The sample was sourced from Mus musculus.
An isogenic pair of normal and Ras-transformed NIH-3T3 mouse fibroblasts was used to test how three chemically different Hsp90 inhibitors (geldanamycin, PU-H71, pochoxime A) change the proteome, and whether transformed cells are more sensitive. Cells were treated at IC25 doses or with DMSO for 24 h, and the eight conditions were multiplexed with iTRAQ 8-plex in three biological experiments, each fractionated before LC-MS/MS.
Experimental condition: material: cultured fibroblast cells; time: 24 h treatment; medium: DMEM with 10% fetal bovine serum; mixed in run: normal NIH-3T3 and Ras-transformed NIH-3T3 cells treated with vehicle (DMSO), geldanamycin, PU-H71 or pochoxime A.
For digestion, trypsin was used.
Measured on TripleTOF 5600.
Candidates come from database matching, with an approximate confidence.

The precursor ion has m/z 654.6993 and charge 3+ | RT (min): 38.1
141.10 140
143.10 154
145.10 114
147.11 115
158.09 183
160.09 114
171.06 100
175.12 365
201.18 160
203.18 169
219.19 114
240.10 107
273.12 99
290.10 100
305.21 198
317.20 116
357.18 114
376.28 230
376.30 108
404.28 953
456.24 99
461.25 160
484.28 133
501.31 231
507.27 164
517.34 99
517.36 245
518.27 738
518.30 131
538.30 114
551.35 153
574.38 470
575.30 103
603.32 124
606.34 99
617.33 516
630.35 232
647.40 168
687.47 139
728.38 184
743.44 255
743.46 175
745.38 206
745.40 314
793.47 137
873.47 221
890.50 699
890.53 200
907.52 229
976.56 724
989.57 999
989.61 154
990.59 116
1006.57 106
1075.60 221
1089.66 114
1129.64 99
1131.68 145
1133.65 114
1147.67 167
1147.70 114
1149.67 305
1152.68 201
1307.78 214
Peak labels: 175.12 -> y1 +R, 461.25 -> y5, 518.27 -> y6 +G, 617.33 -> y7 +V, 745.40 -> y8 +Q, 404.28 -> b1 +(+304.21)-V, 517.36 -> b2 +I, 574.38 -> b3 +G, 687.47 -> b4 +L, 976.56 -> b7 +SSD, 158.09 -> y1-NH3, 273.12 -> internal GGAS, 290.10 -> internal SSD, 305.21 -> tag ion
Hits:
1. (+304.21)-VIGLSSDLQQVGGASAR, probability 99%
Modified residues: an iTRAQ 8-plex tag on the N-terminus; Calculated monoisotopic mass: 1961.0849 Da; Error: -4.5 ppm; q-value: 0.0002; Protein match: Eukaryotic translation initiation factor 3 subunit F (Eif3f, Q9DCH4); Protein positions: 266-282; Order taken from the database: S5-D7, L8-Q9, G13-A16